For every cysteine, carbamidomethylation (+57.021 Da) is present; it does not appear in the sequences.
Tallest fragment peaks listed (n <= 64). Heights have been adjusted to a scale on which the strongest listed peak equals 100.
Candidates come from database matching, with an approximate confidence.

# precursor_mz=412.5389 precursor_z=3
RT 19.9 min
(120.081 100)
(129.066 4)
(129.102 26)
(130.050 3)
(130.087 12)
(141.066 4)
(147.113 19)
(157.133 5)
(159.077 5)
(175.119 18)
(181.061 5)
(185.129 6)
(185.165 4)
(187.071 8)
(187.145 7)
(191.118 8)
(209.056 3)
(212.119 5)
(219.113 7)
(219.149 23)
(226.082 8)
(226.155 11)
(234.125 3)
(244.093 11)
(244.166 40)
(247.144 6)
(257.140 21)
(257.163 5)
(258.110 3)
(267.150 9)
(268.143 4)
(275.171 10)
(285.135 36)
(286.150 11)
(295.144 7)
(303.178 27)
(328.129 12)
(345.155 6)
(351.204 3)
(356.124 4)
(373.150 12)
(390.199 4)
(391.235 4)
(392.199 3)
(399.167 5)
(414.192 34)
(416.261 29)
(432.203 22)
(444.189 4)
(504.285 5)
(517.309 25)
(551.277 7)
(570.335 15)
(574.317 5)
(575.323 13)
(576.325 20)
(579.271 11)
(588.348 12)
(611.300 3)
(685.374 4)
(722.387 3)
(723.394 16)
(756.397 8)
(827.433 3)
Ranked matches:
1. ENFAGEATLQR [99%]
PTMs: none
Calculated mass: 1234.5942 Da
Explained intensity: 37%
Bond coverage: 6 of 10
Protein's organism: Homo sapiens
Precursor neutral mass: 1234.595 Da
Order not fixed by the main ion series: E1-N2, F3-E6
Explained peaks: 175.119 [y1], 303.178 [y2], 416.261 [y3], 517.309 [y4], 588.348 [y5], 244.093 [b2], 286.150 [y2-NH3], 570.335 [y5-H2O], 756.397 [y7-H2O], 827.433 [y8-H2O], 226.082 [b2-H2O], 373.150 [b3-H2O], 444.189 [b4-H2O], 258.110 [AGE internal], 120.081 [imm F]

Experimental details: Organism: Homo sapiens. Recorded for this sample: material: serum; clinical group: HLA-conferred type 1 diabetes risk. Enzymatic digestion was performed using trypsin. The fragmentation method was HCD, and the measurements were made on Q Exactive HF.